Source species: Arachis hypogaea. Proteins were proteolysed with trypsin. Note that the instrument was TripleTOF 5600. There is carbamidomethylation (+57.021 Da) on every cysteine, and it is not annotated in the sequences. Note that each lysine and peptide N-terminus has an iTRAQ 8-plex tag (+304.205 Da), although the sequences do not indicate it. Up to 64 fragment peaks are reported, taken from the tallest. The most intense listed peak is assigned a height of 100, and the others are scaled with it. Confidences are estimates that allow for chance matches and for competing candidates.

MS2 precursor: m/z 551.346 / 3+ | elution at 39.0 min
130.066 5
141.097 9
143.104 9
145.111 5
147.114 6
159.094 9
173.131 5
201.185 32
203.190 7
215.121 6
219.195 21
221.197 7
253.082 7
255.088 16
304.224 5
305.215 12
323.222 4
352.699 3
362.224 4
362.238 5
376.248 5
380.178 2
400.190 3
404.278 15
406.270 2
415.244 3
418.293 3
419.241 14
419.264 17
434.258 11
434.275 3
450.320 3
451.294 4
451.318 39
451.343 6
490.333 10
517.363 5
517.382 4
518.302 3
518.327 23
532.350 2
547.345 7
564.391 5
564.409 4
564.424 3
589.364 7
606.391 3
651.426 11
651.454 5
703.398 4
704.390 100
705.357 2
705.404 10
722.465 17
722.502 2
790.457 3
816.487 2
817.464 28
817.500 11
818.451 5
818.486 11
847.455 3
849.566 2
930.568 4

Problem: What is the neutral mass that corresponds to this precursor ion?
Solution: Take the m/z, subtract 1.00728, multiply what remains by 3, and you get 1651.016 Da.

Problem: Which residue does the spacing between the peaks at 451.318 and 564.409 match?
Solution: Delta = 113.091; match: leucine or isoleucine (L/I) (residue mass 113.084).

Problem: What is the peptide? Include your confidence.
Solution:
1. GGVADLIASIK (secure, 99%)

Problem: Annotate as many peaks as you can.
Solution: 305.215 cleaved tag | 362.238 b1 | 451.318 y1 | 490.333 a3 | 518.327 b3 | 564.409 y2 | 589.364 b4 | 651.426 y3 | 704.390 b5 | 722.465 y4 | 817.464 b6 | 930.568 b7

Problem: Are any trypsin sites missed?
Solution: Count: 0.